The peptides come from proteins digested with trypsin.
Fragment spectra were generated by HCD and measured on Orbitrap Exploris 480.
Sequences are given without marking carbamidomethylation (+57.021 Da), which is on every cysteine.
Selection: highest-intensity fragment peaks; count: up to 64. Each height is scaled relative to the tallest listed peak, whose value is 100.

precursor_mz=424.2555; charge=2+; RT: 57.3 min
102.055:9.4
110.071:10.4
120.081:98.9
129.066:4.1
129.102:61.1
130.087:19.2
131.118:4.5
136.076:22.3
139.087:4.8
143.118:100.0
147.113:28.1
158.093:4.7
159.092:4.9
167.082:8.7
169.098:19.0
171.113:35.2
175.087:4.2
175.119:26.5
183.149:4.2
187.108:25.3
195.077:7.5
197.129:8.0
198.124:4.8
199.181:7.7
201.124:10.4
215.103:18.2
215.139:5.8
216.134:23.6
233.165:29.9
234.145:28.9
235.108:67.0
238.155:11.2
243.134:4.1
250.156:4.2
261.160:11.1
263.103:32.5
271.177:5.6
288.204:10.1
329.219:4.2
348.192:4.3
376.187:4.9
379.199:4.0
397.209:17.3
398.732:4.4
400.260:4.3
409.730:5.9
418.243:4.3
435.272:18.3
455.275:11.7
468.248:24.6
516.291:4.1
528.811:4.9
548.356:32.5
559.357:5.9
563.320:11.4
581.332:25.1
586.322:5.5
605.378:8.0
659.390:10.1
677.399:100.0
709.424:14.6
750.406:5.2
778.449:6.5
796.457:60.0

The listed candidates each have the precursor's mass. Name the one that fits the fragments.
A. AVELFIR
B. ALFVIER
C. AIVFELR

The answer is A, AVELFIR. The number of matched b and y ions is 6 for A, 1 for B and 2 for C.

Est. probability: 98%
Marked peaks: 102.055 is immonium E | 120.081 is immonium F | 143.118 is a2 | 158.093 is y1-17 | 171.113 is b2 | 175.119 is y1 | 271.177 is y2-17 | 288.204 is y2 | 418.243 is y3-17 | 435.272 is y3 | 548.356 is y4 | 659.390 is y5-18 | 677.399 is y5